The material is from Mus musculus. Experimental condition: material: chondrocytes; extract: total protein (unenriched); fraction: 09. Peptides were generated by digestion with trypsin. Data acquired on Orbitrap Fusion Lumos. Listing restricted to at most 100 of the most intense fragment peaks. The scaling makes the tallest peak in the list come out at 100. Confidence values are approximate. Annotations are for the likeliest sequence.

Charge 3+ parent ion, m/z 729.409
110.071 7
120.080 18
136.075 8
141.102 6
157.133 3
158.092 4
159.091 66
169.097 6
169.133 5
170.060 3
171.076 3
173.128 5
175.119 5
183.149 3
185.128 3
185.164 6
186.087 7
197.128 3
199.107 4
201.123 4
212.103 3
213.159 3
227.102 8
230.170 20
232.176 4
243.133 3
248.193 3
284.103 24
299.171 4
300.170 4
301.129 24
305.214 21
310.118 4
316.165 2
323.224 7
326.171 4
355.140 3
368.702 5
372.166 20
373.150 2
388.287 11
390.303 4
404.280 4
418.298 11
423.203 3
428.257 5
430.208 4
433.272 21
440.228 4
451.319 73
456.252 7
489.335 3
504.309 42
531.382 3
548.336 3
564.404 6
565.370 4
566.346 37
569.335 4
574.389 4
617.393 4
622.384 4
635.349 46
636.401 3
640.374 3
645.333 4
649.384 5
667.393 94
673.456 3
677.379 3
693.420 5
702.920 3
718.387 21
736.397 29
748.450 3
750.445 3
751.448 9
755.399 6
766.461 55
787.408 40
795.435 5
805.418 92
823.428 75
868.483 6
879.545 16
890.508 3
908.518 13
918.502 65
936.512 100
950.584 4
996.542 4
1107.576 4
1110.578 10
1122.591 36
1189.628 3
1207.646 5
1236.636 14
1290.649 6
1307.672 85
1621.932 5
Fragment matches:
157.133  internal-AL-CO
158.092  internal-NA-CO
159.091  imm W
173.128  internal-SI-CO
185.128  internal-AL
185.164  internal-LV-CO
186.087  internal-NA
201.123  internal-SI
213.159  internal-LV
299.171  internal-NAL
300.170  internal-IW
301.129  internal-WN
305.214  whole tag
372.166  internal-WNA
433.272  b1
451.319  y1
504.309  b2
548.336  y2-H2O
566.346  y2
635.349  b3
649.384  y3-H2O
667.393  y3
718.387  b4-H2O
736.397  b4
748.450  y4-H2O
766.461  y4
795.435  a5
805.418  b5-H2O
823.428  b5
879.545  y5
908.518  a6
918.502  b6-H2O
936.512  b6
950.584  y6
1122.591  b7
1236.636  b8
1290.649  b9-NH3
1307.672  b9
Top hit: (+304.21)-QAMTSIWNALVTDK(+304.21), firm
Share of listed intensity explained: 75%; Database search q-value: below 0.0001; Protein match: Proteasome adapter and scaffold protein ECM29 (Ecpas, Q6PDI5); Residues: 1135-1148; Species: Mus musculus; Order not shown by the fragments: none